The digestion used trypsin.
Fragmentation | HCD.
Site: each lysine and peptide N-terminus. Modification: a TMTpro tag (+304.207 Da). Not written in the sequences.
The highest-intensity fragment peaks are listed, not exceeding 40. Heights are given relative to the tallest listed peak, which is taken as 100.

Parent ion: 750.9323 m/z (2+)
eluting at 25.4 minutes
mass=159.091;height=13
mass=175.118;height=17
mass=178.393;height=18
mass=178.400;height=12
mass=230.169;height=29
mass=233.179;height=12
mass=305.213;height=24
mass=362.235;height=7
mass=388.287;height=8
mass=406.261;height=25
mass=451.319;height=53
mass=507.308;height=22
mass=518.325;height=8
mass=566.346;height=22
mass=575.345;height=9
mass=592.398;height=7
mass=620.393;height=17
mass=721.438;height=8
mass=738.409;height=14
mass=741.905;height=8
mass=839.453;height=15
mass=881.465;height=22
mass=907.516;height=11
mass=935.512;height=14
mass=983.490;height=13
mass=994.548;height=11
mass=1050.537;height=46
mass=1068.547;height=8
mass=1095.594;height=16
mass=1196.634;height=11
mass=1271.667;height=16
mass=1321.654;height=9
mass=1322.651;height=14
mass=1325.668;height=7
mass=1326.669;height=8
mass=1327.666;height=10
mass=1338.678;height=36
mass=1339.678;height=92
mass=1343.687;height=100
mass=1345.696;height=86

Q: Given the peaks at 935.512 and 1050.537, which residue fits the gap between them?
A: The spacing comes out at 115.025. That corresponds to aspartate (D), residue mass 115.027.

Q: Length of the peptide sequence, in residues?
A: Peptide length = 7 residues.

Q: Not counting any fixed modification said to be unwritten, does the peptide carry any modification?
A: No, none to report.

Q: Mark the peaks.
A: 451.319 (y1), 1050.537 (b6), 406.261 (b1), 305.213 (whole tag), 566.346 (y2), 507.308 (b2), 881.465 (y4), 620.393 (b3), 1095.594 (y6), 935.512 (b5), 159.091 (imm(W)), 907.516 (a5), 994.548 (y5), 592.398 (a3)

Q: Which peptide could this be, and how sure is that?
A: TTLEWDK, probability 95%

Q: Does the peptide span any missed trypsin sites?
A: There are none.

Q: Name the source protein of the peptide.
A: UTP--glucose-1-phosphate uridylyltransferase (UGP1, P32861), residues 70 to 76.